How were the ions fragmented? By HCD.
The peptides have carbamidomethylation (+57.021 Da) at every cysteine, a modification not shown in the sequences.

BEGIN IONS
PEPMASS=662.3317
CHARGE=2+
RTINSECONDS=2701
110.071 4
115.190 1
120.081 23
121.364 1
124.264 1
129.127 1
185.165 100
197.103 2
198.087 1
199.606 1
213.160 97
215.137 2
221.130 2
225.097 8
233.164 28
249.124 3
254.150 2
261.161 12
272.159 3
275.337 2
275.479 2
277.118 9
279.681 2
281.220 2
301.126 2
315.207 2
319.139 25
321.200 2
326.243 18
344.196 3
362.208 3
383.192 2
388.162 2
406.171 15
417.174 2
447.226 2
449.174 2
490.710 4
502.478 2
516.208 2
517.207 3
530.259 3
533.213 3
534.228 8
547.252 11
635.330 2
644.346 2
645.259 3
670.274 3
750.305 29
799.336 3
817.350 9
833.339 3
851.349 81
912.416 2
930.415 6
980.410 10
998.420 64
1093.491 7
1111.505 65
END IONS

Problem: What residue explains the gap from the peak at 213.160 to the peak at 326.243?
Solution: Gap: 113.083 | Match: leucine or isoleucine (L/I) | Residue mass: 113.084

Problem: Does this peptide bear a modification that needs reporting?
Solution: No modifications to list.

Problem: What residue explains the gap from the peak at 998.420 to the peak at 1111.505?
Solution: The interval measures 113.085 and matches leucine or isoleucine (L/I), residue mass 113.084.

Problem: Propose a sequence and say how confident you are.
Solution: LVLFTSEQSHY
P(correct): 0.99
Other candidates: none

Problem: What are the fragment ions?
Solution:
H immonium: 110.071
F immonium: 120.081
a2+: 185.165
internal SH-CO: 197.103
b2+: 213.160
internal FT-CO: 221.130
internal SH: 225.097
internal LF-CO: 233.164
internal FT: 249.124
internal LF: 261.161
y2-H2O+: 301.126
y2+: 319.139
b3+: 326.243
internal LFT-H2O: 344.196
internal LFT: 362.208
y3-H2O+: 388.162
y3+: 406.171
y7-H2O++: 417.174
y8-H2O++: 490.710
y4-NH3+: 517.207
y4+: 534.228
y9-H2O++: 547.252
y5-H2O+: 645.259
y6+: 750.305
y7-H2O+: 833.339
y7+: 851.349
y8-H2O+: 980.410
y8+: 998.420
y9-H2O+: 1093.491
y9+: 1111.505

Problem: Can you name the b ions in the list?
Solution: b2 and b3.